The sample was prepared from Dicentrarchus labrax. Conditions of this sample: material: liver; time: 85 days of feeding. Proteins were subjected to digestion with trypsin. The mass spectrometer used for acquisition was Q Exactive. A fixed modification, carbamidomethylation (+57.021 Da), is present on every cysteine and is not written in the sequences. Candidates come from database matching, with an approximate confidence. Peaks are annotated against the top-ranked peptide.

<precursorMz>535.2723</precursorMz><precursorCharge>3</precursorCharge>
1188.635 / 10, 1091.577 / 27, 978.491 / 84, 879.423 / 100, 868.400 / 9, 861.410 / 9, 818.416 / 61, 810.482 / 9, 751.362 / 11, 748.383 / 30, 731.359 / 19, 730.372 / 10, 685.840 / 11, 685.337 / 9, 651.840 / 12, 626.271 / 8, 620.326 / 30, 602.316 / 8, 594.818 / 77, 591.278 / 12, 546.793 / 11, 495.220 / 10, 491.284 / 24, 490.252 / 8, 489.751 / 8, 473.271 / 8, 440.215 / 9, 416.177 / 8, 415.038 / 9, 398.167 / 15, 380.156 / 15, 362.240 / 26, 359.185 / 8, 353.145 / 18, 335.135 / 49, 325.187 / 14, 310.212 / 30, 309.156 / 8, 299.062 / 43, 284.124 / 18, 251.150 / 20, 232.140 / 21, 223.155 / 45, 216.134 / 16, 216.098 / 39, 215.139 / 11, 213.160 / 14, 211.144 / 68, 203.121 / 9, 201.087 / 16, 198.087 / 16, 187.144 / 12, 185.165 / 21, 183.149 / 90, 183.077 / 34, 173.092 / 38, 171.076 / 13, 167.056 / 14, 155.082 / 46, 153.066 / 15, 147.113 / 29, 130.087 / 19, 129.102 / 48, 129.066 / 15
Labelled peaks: 147.113 (y1 +K) | 362.240 (y3 +SK) | 491.284 (y4 +E) | 620.326 (y5 +E) | 748.383 (y6 +Q) | 879.423 (y7 +M) | 440.215 (y7++) | 978.491 (y8 +V) | 489.751 (y8++) | 1091.577 (y9 +L) | 1188.635 (y10 +P) | 594.818 (y10++) | 651.840 (y11++ +N) | 201.087 (b2 +EA) | 416.177 (b4 +TN) | 129.102 (y1-H2O) | 130.087 (y1-NH3) | 473.271 (y4-H2O) | 602.316 (y5-H2O) | 730.372 (y6-H2O) | 731.359 (y6-NH3) | 861.410 (y7-H2O) | 183.077 (b2-H2O) | 284.124 (b3-H2O) | 398.167 (b4-H2O) | 495.220 (b5-H2O) | 173.092 (a2) | 183.149 (internal PL-CO) | 185.165 (internal LV-CO) | 198.087 (internal TN-H2O) | 211.144 (internal PL) | 213.160 (internal LV) | 216.098 (internal TN) | 216.134 (internal SK) | 310.212 (internal PLV) | 325.187 (internal NPL) | 490.252 (y8++ M+1)
Assignment: EATNPLVMQEESKK
How sure: firm, 99%
Modifications: none; Calculated mass: 1602.7923 Da; Error: +1.7 ppm; Share of listed intensity explained: 67%; Cleavages seen: 11 of 13